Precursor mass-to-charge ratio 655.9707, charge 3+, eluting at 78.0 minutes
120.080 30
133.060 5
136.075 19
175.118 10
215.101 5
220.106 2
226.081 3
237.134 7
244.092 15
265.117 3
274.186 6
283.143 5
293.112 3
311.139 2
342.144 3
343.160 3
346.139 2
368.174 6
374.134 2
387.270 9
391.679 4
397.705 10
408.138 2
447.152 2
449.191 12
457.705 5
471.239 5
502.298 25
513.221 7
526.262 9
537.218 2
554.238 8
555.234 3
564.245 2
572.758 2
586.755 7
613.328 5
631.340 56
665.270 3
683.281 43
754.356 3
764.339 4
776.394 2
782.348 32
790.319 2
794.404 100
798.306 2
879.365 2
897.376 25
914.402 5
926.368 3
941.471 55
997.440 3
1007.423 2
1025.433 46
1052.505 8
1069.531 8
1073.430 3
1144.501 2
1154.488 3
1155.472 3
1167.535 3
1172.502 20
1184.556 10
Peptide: VHMGEEVDQFYEDLVR (prob. 98%)
Theoretical neutral mass: 1964.8938 Da
Share of listed intensity explained: 94%
Bonds covered: 13 of 15
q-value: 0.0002
Ion assignments:
120.080 30 imm F
133.060 5 n/a
136.075 19 imm Y
175.118 10 y1+
215.101 5 int VD
220.106 2 n/a
226.081 3 n/a
237.134 7 b2+
244.092 15 int DQ
265.117 3 int YE-CO
274.186 6 y2+
283.143 5 int FY-CO
293.112 3 int YE
311.139 2 int FY
342.144 3 b6++
343.160 3 int VDQ
346.139 2 n/a
368.174 6 b3+
374.134 2 n/a
387.270 9 y3+
391.679 4 b7++
397.705 10 y6++
408.138 2 int YED
447.152 2 int MGEE
449.191 12 b8++
457.705 5 n/a
471.239 5 y7++
502.298 25 y4+
513.221 7 b9++
526.262 9 y8-H2O++
537.218 2 n/a
554.238 8 b5+
555.234 3 n/a
564.245 2 n/a
572.758 2 n/a
586.755 7 b10++
613.328 5 y5-H2O+
631.340 56 y5+
665.270 3 b6-H2O+
683.281 43 b6+
754.356 3 a7+
764.339 4 b7-H2O+
776.394 2 y6-H2O+
782.348 32 b7+
790.319 2 b13++
794.404 100 y6+
798.306 2 n/a
879.365 2 b8-H2O+
897.376 25 b8+
914.402 5 n/a
926.368 3 n/a
941.471 55 y7+
997.440 3 a9+
1007.423 2 b9-H2O+
1025.433 46 b9+
1052.505 8 y8-NH3+
1069.531 8 y8+
1073.430 3 n/a
1144.501 2 a10+
1154.488 3 b10-H2O+
1155.472 3 b10-NH3+
1167.535 3 y9-NH3+
1172.502 20 b10+
1184.556 10 y9+

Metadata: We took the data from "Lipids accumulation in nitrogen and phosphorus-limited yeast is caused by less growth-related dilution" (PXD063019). The study covers Yarrowia lipolytica and Rhodotorula toruloides. The sample was digested using trypsin. The technique used to fragment the peptides was HCD.